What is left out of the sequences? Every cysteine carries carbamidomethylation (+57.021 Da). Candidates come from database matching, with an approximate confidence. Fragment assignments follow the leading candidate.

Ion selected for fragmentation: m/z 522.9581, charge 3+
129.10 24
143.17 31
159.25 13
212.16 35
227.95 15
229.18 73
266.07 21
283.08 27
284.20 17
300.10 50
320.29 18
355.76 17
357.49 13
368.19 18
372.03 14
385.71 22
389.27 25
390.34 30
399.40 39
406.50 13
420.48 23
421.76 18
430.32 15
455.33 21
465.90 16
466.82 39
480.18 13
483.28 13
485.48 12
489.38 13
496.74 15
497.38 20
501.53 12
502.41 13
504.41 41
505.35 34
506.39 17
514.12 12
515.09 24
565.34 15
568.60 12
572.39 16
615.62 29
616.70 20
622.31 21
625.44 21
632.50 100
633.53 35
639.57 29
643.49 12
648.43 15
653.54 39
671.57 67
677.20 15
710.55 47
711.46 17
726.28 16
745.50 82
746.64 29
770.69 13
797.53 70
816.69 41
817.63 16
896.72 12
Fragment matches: 455.33 -> y4, 639.57 -> y6, 710.55 -> y7, 797.53 -> y8, 399.40 -> y8++, 896.72 -> y9, 504.41 -> y15+++, 485.48 -> b5, 572.39 -> b6, 671.57 -> b7, 770.69 -> b8, 625.44 -> b13++, 143.17 -> a2, 568.60 -> y5 or y12-H2O++, 711.46 -> y7 13C
Candidates: {"GLDKASVVSAAIHGNK": 0.99}
Formula: C67H115N21O22
Theoretical neutral mass: 1565.8526 Da
Matched intensity: 27%
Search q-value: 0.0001
Stretches of unproven order: L2-A5, A11-I12, G14-K16

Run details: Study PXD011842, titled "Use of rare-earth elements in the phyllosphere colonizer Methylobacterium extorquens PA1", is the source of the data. Sample organism: Methylorubrum extorquens PA1. Experimental condition: strain: PA1; material: bacterial cells. Proteins were cut into peptides with trypsin. Setup: Orbitrap Fusion, HCD. Fragment masses are of low resolution, good to about 0.5 m/z.